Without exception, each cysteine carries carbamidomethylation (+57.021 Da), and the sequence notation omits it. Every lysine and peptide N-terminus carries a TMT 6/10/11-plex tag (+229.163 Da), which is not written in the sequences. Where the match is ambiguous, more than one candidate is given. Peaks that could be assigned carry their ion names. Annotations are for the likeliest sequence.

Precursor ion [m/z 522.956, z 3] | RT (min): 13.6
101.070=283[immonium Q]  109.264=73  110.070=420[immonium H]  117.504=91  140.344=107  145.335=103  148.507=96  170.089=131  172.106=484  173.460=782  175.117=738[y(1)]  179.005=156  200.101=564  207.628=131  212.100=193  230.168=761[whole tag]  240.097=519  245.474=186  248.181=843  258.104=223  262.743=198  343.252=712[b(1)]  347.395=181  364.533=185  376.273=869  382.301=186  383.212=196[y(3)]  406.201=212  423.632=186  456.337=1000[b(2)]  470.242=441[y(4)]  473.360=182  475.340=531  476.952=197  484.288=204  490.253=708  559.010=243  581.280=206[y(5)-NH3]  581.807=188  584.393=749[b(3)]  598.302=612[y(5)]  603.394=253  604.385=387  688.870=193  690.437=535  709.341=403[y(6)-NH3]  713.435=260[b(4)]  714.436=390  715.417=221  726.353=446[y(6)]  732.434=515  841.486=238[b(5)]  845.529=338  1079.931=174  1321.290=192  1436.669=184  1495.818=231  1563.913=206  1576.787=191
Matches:
#1 LLQEQQQSHAR (confidence 0.99)
Monoisotopic mass: 1565.8477 Da | Explained intensity: 37% | Cleavages seen: 9 of 10 | Observed mass: 1565.846 Da | Stretches of unproven order: H9-A10

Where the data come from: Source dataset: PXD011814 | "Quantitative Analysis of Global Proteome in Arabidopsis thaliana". This one is from Arabidopsis thaliana. Sample details: material: seedling. Proteins were subjected to digestion with trypsin. Mass spectrometer Q Exactive, fragmentation HCD.